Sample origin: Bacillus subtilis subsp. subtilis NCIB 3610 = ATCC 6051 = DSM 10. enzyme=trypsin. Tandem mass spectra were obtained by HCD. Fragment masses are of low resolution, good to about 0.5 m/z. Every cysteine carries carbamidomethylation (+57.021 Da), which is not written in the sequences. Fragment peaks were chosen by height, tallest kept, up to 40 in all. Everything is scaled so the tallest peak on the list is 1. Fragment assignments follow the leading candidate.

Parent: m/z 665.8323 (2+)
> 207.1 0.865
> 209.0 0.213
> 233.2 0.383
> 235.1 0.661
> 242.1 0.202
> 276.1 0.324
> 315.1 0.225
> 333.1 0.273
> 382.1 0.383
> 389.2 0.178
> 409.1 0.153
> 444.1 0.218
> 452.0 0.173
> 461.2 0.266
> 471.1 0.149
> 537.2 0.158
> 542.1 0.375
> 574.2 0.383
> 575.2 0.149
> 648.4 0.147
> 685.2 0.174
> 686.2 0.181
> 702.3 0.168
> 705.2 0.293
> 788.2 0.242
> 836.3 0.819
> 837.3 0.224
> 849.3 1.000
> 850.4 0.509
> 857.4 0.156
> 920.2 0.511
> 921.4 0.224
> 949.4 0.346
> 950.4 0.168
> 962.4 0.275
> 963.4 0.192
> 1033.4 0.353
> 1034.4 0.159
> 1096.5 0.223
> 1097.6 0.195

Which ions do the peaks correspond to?
| m/z | ion |
|---|---|
| 207.1 | a2+ |
| 235.1 | b2+ |
| 382.1 | b3+ |
| 409.1 | y3+ |
| 537.2 | y4+ |
| 836.3 | y7+ |
| 837.3 | y7+ M+1 |
| 949.4 | y8+ |
| 950.4 | y8+ M+1 |
| 1096.5 | y9+ |
| 1097.6 | y9+ M+1 |

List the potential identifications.
SFFIGELQMMK
ID confidence: 0.99

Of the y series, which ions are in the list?
y3, y4, y7, y8 and y9.

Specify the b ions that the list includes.
b2 and b3.

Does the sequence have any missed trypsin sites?
No missed sites.

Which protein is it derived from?
Protein LiaF (liaF, O32199), residues 124 to 134.